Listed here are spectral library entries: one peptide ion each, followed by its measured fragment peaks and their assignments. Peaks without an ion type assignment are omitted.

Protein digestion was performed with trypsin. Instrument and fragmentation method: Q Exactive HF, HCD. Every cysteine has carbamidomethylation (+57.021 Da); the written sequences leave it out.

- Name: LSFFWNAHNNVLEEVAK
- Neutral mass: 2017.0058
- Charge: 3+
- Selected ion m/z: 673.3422
peak_mz | height | label
120.081 | 100 | imm. F
129.102 | 13 | y1-H2O
130.086 | 8 | y1-NH3
147.113 | 13 | y1
159.092 | 14 | imm. W
173.128 | 21 | a2
183.113 | 3 | b2-H2O
200.140 | 3 | y2-H2O
201.123 | 13 | b2
207.113 | 8 | int SF-CO
209.103 | 1 | int AH
218.150 | 14 | y2
235.110 | 3 | int SF
243.133 | 3 | int LE
259.093 | 2 | int EE
267.149 | 8 | int FF-CO
295.144 | 3 | int FF
306.161 | 2 | int FW-CO
317.220 | 5 | y3
330.181 | 7 | b3-H2O
334.156 | 3 | int FW
372.174 | 2 | int LEE
382.177 | 2 | int SFF
446.262 | 3 | y4
575.300 | 3 | y5
688.387 | 4 | y6
1015.546 | 3 | y9
1152.604 | 2 | y10
Conf.: 0.99

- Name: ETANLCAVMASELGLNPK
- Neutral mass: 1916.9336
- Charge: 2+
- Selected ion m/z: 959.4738
peak_mz | height | label
129.102 | 100 | y1-H2O
130.086 | 33 | y1-NH3
147.113 | 70 | y1
244.165 | 98 | y2
358.212 | 38 | y3
511.250 | 37 | b5-H2O
528.313 | 28 | y5
857.474 | 30 | y8
928.511 | 38 | y9
1059.553 | 76 | y10
1158.619 | 49 | y11
1229.656 | 45 | y12
1389.689 | 55 | y13
Conf.: 0.99

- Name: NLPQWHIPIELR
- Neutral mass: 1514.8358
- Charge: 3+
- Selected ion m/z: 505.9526
peak_mz | height | label
158.092 | 3 | y1-NH3
159.092 | 6 | imm. W
175.119 | 14 | y1
183.147 | 6 | int LP-CO
198.124 | 7 | int PQ-CO
200.139 | 100 | a2
211.145 | 3 | int LP
223.156 | 4 | int HI-CO
226.119 | 34 | int PQ
228.134 | 10 | b2
251.151 | 4 | int HI
288.203 | 19 | y2
296.151 | 4 | int WH-CO
324.146 | 8 | int WH
412.198 | 9 | int PQW
417.247 | 5 | y3
437.230 | 5 | int WHI
530.330 | 4 | y4
549.257 | 16 | int PQWH
610.354 | 4 | y5-NH3
627.383 | 61 | y5
662.343 | 6 | int PQWHI
740.467 | 15 | y6
877.525 | 18 | y7
1063.605 | 14 | y8
Conf.: 0.99